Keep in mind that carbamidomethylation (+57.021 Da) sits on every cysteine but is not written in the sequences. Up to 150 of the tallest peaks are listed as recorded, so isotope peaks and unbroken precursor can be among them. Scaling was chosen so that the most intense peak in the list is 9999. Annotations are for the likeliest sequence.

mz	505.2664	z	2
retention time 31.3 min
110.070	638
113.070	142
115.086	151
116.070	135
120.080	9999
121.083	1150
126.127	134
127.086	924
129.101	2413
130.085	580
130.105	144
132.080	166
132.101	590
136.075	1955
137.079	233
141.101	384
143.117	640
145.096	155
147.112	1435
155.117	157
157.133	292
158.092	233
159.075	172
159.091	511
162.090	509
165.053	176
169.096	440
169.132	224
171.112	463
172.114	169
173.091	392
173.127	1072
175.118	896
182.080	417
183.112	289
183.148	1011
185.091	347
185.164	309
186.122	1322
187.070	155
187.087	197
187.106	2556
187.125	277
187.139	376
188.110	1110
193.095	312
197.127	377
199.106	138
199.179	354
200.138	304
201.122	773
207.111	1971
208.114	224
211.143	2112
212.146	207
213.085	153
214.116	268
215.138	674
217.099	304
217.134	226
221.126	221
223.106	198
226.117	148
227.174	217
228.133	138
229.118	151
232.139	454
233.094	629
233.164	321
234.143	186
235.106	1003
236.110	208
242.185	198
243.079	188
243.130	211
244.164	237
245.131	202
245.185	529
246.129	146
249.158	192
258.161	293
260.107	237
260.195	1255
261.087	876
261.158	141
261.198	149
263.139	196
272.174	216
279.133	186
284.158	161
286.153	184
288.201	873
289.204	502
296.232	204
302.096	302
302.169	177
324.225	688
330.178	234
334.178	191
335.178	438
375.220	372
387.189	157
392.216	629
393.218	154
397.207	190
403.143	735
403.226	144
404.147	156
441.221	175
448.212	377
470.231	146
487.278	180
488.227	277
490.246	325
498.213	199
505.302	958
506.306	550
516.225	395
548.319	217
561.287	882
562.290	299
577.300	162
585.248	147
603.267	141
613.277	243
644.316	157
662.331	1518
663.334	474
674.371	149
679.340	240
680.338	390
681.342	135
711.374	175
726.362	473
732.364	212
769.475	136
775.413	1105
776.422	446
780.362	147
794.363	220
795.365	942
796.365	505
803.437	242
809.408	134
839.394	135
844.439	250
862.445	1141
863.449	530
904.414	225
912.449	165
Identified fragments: 120.080 imm. F, 121.083 imm. F M+1, 129.101 y1-H2O, 130.085 y1-NH3, 130.105 y1-H2O M+1, 147.112 y1, 207.111 a2, 208.114 a2 M+1, 235.106 b2, 236.110 b2 M+1, 242.185 y2-H2O, 260.195 y2, 261.198 y2 M+1, 284.158 int(SLT-H2O), 302.096 int(ADD), 302.169 int(SLT), 330.178 b3-H2O, 375.220 y3, 403.143 int(TADD), 404.147 int(TADD) M+1, 490.246 y4, 561.287 y5, 562.290 y5 M+1, 644.316 y6-H2O, 662.331 y6, 663.334 y6 M+1, 775.413 y7, 776.422 y7 M+1, 844.439 y8-H2O, 862.445 y8, 863.449 y8 M+1
What it could be:
* FSLTADDIK, confident, 99%
Mods: none
Theoretical neutral mass: 1008.5128 Da
Error: +5.4 ppm
Matched intensity: 39%
Backbone bonds with an ion: 8 of 8
Neutral mass: 1008.518 Da
Specificity: one end was not made by the enzyme

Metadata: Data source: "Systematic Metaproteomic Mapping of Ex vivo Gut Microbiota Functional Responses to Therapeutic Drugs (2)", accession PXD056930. The study tests how 312 therapeutic compounds affect the metaproteomes of six ex vivo cultured human gut microbiota, looking at functional redundancy and antimicrobial resistance proteins. This deposit holds two label-free runs from the drug-screen plates. Conditions of this sample: organism: human gut metagenome; material: feces (ex vivo cultured gut microbiota). Peptides were produced with trypsin as the protease. The instrument in this experiment was Orbitrap Exploris 480; ions were fragmented by HCD.